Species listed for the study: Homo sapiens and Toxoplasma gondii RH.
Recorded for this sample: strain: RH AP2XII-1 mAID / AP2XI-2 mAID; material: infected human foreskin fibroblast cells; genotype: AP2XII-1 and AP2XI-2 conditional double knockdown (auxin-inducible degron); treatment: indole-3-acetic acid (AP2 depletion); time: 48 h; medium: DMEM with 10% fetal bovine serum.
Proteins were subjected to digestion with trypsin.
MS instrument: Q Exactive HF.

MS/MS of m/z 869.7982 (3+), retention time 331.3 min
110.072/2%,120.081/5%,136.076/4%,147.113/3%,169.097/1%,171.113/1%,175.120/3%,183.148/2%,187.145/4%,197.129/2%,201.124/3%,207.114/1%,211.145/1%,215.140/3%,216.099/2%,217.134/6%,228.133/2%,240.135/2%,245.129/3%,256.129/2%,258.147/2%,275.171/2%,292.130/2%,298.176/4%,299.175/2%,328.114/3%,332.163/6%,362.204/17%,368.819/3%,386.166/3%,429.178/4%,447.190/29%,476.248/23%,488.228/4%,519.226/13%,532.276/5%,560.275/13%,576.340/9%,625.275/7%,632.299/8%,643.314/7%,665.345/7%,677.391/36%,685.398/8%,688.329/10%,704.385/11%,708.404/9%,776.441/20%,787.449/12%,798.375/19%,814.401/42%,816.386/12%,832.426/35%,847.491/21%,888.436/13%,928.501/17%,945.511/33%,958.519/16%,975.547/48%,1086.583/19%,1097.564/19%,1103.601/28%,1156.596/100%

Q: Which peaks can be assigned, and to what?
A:
975.547,y9
677.391,y6
832.426,b8
945.511,b9
447.190,internal PFSD
1103.601,y10
847.491,y8
1086.583,y10-NH3
362.204,y3
958.519,y9-NH3
560.275,internal PFSDL
519.226,b5
688.329,internal PFSDLQ
576.340,y5
217.134,internal PF-CO
332.163,internal PFS
120.081,imm. F
187.145,internal TI-CO
201.124,internal IS
215.140,internal TI
245.129,internal PF
147.113,y1
228.133,internal NI
275.171,y2
197.129,internal TI-H2O
183.148,internal LP-CO
258.147,y2-NH3
216.099,internal SQ
171.113,b2
211.145,internal LP

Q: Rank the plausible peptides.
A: IGM[Oxidation]SNISLLPFSDLQQAVTTISQK
Estimated probability: 99%

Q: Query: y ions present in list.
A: y1, y2, y3, y5, y6, y8, y9 and y10.

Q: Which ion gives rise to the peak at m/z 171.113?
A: The annotation at m/z 171.113 is b2, which stands for the first 2 residues (IG), charge 1+.

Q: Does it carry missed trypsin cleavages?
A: None were missed.